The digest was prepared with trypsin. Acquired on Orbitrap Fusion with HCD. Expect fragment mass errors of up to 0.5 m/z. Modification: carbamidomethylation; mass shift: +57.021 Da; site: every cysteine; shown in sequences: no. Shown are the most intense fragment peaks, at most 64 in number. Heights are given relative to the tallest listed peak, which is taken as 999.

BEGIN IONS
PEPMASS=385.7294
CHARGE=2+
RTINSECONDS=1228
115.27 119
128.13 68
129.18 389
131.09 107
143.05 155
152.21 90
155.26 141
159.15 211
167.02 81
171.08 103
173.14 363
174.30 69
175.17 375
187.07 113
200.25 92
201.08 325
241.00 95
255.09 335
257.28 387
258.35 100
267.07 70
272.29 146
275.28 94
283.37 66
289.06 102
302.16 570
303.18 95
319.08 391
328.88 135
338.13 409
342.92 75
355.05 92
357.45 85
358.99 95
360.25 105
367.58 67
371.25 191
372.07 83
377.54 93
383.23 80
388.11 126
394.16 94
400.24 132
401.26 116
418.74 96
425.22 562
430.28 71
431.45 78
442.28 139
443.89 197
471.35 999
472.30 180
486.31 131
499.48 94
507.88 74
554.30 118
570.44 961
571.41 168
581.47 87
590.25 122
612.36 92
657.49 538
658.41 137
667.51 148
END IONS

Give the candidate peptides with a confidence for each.
LSVAQPR
Confidence: very strong, 99%

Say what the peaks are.
175.17 = y1 | 400.24 = y3 | 471.35 = y4 | 570.44 = y5 | 657.49 = y6 | 201.08 = b2 | 371.25 = b4 | 383.23 = y3-NH3 | 173.14 = a2 | 272.29 = y2 or a3 | 472.30 = y4 M+1 | 571.41 = y5 M+1 | 658.41 = y6 M+1

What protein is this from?
Efflux pump membrane transporter (BK022_01270, A0A1S1PAG3), residues 113 to 119 (shared; other genes: 1).

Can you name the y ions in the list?
y1, y3, y4, y5 and y6.